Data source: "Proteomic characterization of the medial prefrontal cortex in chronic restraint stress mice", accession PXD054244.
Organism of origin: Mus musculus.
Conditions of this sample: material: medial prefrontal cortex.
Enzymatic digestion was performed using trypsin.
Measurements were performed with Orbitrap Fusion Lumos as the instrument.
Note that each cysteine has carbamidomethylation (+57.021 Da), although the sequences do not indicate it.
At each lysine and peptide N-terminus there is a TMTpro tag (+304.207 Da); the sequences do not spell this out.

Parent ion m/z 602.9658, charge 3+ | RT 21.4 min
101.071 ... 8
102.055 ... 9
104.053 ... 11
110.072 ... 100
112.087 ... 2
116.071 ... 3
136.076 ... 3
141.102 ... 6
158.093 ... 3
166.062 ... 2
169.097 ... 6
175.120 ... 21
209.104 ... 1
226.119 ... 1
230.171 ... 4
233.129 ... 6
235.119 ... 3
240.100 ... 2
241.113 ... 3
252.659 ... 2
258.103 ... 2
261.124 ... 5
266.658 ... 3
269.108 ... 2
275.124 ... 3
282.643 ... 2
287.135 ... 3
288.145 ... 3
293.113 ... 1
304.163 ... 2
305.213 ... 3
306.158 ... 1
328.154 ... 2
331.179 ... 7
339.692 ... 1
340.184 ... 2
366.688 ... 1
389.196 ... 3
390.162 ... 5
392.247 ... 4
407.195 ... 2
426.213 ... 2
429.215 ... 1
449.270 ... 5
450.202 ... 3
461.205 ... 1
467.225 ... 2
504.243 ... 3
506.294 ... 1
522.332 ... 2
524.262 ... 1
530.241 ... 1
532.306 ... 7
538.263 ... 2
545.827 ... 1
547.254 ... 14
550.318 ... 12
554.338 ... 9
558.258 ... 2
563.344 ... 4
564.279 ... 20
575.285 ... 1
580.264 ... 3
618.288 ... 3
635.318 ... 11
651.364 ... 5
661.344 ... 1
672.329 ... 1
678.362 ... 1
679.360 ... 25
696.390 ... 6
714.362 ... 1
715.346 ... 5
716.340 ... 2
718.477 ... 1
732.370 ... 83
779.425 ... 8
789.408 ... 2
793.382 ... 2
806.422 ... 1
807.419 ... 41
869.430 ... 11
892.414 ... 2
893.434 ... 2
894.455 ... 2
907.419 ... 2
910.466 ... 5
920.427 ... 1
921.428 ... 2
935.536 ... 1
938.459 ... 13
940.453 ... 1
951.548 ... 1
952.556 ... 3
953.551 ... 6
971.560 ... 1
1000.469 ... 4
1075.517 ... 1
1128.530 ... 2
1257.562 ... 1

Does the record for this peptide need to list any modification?
No reportable modification.

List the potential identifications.
SGTEQMHPAPYER - almost certain, 99%

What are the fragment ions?
175.120: y1, 304.163: y2, 467.225: y3, 564.279: y4, 282.643: y4²⁺, 635.318: y5, 732.370: y6, 366.688: y6²⁺, 869.430: y7, 1000.469: y8, 1128.530: y9, 1257.562: y10, 392.247: b1, 449.270: b2, 550.318: b3, 679.360: b4, 807.419: b5, 938.459: b6, 1075.517: b7, 538.263: b7²⁺, 158.093: y1-NH3, 287.135: y2-NH3, 450.202: y3-NH3, 547.254: y4-NH3, 618.288: y5-NH3, 714.362: y6-H2O, 715.346: y6-NH3, 426.213: y7-H2O²⁺, 532.306: b3-H2O, 661.344: b4-H2O, 789.408: b5-H2O, 921.428: b6-NH3, 651.364: a4, 779.425: a5, 910.466: a6, 141.102: int PA-CO, 169.097: int PA, 233.129: int PY-CO, 235.119: int HP, 241.113: int MH-CO, 261.124: int PY, 269.108: int MH, 293.113: int YE, 306.158: int HPA, 429.215: int PAPY, 461.205: int APYE, 558.258: int PAPYE, 101.071: immonium Q, 102.055: immonium E, 104.053: immonium M, 110.072: immonium H, 112.087: immonium R-NH3, 136.076: immonium Y, 305.213: tag ion